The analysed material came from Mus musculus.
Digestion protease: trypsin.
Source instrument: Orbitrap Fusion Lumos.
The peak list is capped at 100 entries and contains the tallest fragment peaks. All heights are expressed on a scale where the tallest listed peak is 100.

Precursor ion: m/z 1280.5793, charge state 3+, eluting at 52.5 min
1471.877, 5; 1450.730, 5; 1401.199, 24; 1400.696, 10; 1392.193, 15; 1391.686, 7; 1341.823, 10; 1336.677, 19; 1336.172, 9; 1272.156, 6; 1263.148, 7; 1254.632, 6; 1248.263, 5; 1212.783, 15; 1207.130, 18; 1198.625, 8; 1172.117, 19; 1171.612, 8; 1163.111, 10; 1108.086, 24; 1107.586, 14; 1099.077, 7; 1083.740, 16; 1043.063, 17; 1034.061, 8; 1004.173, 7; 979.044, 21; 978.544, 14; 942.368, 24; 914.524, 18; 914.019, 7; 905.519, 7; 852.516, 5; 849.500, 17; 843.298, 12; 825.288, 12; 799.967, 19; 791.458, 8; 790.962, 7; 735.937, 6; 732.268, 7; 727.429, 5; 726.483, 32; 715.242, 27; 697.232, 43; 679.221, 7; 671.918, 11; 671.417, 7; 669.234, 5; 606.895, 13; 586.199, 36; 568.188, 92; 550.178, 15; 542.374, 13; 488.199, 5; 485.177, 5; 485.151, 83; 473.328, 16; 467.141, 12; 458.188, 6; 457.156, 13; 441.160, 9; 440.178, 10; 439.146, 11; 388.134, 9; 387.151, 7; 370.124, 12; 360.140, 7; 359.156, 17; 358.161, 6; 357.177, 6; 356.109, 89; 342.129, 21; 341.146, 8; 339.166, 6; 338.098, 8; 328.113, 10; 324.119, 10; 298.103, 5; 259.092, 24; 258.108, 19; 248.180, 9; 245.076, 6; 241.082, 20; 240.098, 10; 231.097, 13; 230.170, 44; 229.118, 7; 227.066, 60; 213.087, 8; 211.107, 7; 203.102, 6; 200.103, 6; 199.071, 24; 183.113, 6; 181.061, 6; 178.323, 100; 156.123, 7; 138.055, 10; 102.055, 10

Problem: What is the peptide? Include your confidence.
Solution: [Acetyl]-S[Phospho]DEETEQVEEEAQEEEEVQEEEK[TMT6plex]PRPK[TMT6plex]
Confidence: 98%

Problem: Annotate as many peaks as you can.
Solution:
- immonium E, 102.055
- internal AQ, 200.103
- internal ET-CO, 203.102
- internal VE-H2O, 211.107
- internal ET-H2O, 213.087
- b2-H3PO4, 227.066
- internal VE, 229.118
- intact tag, 230.170
- internal ET, 231.097
- internal EQ-H2O, 240.098
- internal EE-H2O, 241.082
- internal DE, 245.076
- internal EQ, 258.108
- internal EE, 259.092
- internal EQV-H2O, 339.166
- internal TEQ-H2O, 341.146
- internal EET-H2O, 342.129
- b3-H3PO4, 356.109
- internal EQV, 357.177
- internal VEE, 358.161
- internal TEQ, 359.156
- internal EET, 360.140
- internal EEE-H2O, 370.124
- internal QEE, 387.151
- internal EEE, 388.134
- internal EEAQ, 458.188
- y2, 473.328
- b4-H3PO4, 485.151
- internal ETEQ, 488.199
- y5(2+), 542.374
- b5-H3PO4, 586.199
- y6(2+), 606.895
- y7(2+), 671.417
- y7(2+)+i, 671.918
- b6-H3PO4, 715.242
- y4, 726.483
- y8-NH3(2+), 727.429
- y8(2+), 735.937
- y9-H2O(2+), 790.962
- y9-NH3(2+), 791.458
- y9(2+), 799.967
- b7-H3PO4, 843.298
- y10(2+), 849.500
- y11(2+), 914.019
- b8-H3PO4, 942.368
- y12(2+), 978.544
- y12(2+)+i, 979.044
- y13-H2O(2+), 1034.061
- y13(2+), 1043.063
- y5, 1083.740
- y14-NH3(2+), 1099.077
- y14(2+), 1107.586
- y14(2+)+i, 1108.086
- y15-NH3(2+), 1163.111
- y15(2+), 1171.612
- y15(2+)+i, 1172.117
- y16-NH3(2+), 1198.625
- y16(2+), 1207.130
- y6, 1212.783
- y17-NH3(2+), 1263.148
- y18(2+), 1336.172
- y18(2+)+i, 1336.677
- y7, 1341.823
- y19-H2O(2+), 1391.686
- y19-NH3(2+), 1392.193
- y19(2+), 1400.696
- y19(2+)+i, 1401.199

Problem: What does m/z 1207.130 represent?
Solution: m/z 1207.130 represents y16(2+), namely the last 16 residues (AQEEEEVQEEEKPRPK), charge 2+.

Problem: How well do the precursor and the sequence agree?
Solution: Taking 1280.5806 as the calculated m/z, the error equals -1.0 ppm.

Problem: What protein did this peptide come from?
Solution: Troponin T, fast skeletal muscle (Tnnt3, A2A6J0), residues 2 to 28.